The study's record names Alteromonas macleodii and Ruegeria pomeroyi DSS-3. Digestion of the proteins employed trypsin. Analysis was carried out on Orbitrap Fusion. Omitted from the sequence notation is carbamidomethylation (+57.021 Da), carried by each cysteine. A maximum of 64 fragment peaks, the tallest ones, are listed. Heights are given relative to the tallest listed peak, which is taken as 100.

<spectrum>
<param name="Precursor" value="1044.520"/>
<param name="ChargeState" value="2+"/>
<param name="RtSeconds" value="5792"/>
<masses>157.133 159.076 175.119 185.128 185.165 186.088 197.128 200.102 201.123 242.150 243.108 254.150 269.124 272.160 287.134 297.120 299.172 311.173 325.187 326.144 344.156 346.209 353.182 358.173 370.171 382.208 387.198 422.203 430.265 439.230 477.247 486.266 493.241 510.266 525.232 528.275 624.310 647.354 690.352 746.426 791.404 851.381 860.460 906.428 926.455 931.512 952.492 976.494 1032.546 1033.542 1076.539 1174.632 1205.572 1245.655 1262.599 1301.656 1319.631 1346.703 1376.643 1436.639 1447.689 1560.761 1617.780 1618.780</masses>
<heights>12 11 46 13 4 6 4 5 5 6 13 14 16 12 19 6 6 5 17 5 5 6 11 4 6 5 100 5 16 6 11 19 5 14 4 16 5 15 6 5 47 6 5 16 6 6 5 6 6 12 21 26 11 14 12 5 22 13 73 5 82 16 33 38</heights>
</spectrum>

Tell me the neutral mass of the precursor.
2087.025 Da, which is the difference m/z − 1.00728 multiplied by 2.

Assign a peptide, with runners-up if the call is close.
ALSAQGLAGGGEGIDTGFVPDR
Probability correct: 99%
Competing matches: none

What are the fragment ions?
- 175.119: y1+
- 387.198: y3+
- 486.266: y4+
- 690.352: y6+
- 791.404: y7+
- 906.428: y8+
- 1076.539: y10+
- 1205.572: y11+
- 1262.599: y12+
- 1319.631: y13+
- 1376.643: y14+
- 1447.689: y15+
- 1560.761: y16+
- 1617.780: y17+
- 185.128: b2+
- 272.160: b3+
- 528.275: b6+
- 370.171: y3-NH3+
- 254.150: b3-H2O+
- 325.187: b4-H2O+
- 510.266: b6-H2O+
- 157.133: a2+
- 159.076: int. SA
- 197.128: int. VP
- 200.102: int. AQ
- 201.123: int. LS
- 242.150: int. GLA
- 269.124: int. SAQ-H2O
- 287.134: int. SAQ
- 299.172: int. QGL
- 344.156: int. SAQG
- 1618.780: y17+ 13C
Another precursor seems to contribute: ANGALDVTTAGSVANVGLMAQK, 2+, precursor 1044.54. Ions: b2+ 186.088, b3+ 243.108, y3+ 346.209, y4+ 477.247, y6+ 647.354, y7+ 746.426, y8+ 860.460, y13+ 1245.655, y14+ 1346.703